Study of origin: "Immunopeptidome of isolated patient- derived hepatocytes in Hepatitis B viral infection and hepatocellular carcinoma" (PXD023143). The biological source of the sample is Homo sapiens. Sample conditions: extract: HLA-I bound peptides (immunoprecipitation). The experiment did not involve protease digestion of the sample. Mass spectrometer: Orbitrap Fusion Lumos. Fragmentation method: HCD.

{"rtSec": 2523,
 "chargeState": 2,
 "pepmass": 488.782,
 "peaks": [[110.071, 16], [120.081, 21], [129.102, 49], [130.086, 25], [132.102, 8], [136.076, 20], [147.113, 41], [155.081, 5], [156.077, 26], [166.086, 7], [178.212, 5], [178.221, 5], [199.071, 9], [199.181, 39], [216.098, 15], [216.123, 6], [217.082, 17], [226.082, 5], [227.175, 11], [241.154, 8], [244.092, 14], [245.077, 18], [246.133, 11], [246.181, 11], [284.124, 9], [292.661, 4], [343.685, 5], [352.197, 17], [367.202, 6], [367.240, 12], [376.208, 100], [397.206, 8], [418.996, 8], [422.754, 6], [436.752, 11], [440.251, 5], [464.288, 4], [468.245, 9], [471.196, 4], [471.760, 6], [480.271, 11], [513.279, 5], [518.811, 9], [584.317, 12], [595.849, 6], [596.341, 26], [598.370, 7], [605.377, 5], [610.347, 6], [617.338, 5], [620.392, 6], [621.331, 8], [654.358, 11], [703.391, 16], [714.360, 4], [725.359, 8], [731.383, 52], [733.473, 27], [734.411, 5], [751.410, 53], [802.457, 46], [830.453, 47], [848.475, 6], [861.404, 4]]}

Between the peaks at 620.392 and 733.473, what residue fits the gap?
Peak-to-peak difference 113.081; matches leucine or isoleucine (L/I), residue mass 113.084.

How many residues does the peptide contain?
8 amino acid residues.

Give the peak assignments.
{"120.08": "imm. F", "129.10": "y1-H2O", "130.09": "y1-NH3", "147.11": "y1", "216.10": "a2", "226.08": "b2-H2O", "244.09": "b2", "246.18": "y2", "292.66": "b5^2+", "367.24": "y6^2+", "422.75": "y7-H2O^2+", "464.29": "y4", "480.27": "parent-NH3^2+", "513.28": "b4", "584.32": "b5", "620.39": "y5", "703.39": "a6", "714.36": "b6-NH3", "731.38": "b6", "733.47": "y6", "802.46": "a7", "830.45": "b7"}

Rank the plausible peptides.
- NELRAFVK, probability 99%

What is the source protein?
Putative protein FAM10A4 (ST13P4, Q8IZP2), residues 7 to 14; the same sequence is also encoded elsewhere (other genes: 2).

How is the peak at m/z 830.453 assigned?
The m/z 830.453 peak is b7, meaning the first 7 residues (NELRAFV), charge 1+.